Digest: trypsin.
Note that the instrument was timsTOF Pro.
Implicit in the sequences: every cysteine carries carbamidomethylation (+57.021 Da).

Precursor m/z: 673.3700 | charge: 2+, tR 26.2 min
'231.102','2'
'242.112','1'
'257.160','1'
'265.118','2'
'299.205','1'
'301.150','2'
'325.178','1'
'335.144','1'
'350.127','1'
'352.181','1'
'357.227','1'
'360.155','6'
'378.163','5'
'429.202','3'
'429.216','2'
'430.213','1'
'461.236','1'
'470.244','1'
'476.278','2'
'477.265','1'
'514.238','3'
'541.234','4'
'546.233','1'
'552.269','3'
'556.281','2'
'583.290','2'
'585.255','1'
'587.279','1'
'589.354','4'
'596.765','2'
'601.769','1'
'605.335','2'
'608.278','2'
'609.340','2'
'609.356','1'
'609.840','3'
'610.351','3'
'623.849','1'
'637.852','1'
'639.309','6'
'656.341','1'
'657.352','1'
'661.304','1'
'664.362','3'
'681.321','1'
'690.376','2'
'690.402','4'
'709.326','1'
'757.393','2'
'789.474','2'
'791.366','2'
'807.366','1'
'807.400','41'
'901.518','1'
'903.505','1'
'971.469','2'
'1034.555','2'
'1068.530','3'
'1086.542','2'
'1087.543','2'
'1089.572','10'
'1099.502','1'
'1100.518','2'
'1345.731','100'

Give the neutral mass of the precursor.
Neutral mass = 2 × (m/z − 1.00728) = 1344.725 Da.

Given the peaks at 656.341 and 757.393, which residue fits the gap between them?
A gap of 101.052 fits threonine (T), residue mass 101.048.

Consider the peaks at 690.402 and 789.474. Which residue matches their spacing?
The step is 99.072; valine (V) has residue mass 99.068 and matches it.

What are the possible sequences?
AGKGDQVTISEIK (prob. 99%)

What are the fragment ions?
476.28: y4
589.35: y5
690.40: y6
789.47: y7
1089.57: y10
609.34: y11(2+)
637.85: y12(2+)
257.16: b3
429.22: b5
656.34: b7
757.39: b8
1086.54: b11
639.31: b7-NH3
470.24: b10-H2O(2+)
1068.53: b11-H2O
664.36: precursor-H2O(2+)
1345.73: precursor
609.84: y11(2+) M+1
1087.54: b11 M+1

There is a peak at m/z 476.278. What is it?
Peak at m/z 476.278, assigned y4: the last 4 residues (SEIK), charge 1+.

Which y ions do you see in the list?
y4, y5, y6, y7, y10, y11 and y12.

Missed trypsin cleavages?
Yes; the enzyme missed 1, after K3.

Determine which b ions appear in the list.
b3, b5, b7, b8 and b11.